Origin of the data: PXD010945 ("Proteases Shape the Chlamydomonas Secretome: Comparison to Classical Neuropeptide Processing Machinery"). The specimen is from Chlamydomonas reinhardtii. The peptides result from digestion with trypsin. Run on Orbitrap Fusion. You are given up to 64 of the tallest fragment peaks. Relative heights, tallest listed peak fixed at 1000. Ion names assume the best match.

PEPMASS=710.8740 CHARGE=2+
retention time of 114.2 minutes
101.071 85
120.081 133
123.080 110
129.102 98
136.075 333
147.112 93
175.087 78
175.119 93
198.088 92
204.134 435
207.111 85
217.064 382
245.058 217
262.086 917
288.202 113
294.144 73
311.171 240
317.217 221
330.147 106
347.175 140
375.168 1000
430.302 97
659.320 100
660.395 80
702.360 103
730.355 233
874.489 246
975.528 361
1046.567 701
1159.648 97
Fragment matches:
* 147.112 = y1
* 204.134 = y2
* 317.217 = y3
* 430.302 = y4
* 660.395 = y6
* 874.489 = y8
* 975.528 = y9
* 1046.567 = y10
* 1159.648 = y11
* 262.086 = b2
* 375.168 = b3
* 129.102 = y1-H2O
* 198.088 = b2-CH4SO
* 245.058 = b2-NH3
* 311.171 = b3-CH4SO
* 347.175 = a3
* 702.360 = precursor-NH3(2+)
First choice: M[+15.9949]NIATDVTELIGK 0.99
PTMs: oxidation on M1 | Calculated monoisotopic mass: 1419.7279 Da | Mass error: +3.9 ppm | Cleavages seen: 9 of 12